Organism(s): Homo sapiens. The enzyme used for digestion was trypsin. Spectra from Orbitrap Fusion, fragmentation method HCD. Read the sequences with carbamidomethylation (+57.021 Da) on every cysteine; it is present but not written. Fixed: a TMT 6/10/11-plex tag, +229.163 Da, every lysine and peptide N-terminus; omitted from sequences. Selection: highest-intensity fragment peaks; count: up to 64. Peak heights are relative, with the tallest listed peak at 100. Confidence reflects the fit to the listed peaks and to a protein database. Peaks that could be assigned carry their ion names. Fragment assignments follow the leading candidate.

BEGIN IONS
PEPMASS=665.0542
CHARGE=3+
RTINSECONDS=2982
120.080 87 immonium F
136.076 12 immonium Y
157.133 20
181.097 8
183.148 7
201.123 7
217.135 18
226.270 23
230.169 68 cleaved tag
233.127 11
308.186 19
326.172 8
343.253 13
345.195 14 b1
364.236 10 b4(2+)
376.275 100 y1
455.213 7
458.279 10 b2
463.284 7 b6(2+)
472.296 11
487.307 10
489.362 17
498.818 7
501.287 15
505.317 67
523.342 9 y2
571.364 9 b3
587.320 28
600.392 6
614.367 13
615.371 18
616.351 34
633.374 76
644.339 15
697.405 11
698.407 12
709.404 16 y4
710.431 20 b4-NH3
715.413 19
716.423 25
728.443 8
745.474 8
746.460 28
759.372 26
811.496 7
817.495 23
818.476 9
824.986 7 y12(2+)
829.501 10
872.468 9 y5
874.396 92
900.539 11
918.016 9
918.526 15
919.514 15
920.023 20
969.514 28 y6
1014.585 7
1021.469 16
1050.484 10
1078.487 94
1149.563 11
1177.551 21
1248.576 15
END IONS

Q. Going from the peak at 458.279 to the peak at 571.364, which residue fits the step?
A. A difference of 113.085 is observed; it matches leucine or isoleucine (L/I), residue mass 113.084.

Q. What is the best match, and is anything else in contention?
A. DILRPTVPYGEFK (secure)

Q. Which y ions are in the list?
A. y1, y2, y4, y5, y6 and y12.

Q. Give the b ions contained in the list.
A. b1, b2, b3, b4 and b6.

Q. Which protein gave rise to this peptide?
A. Mitogen-activated protein kinase 7 (MAPK7, Q13164), residues 119 to 131.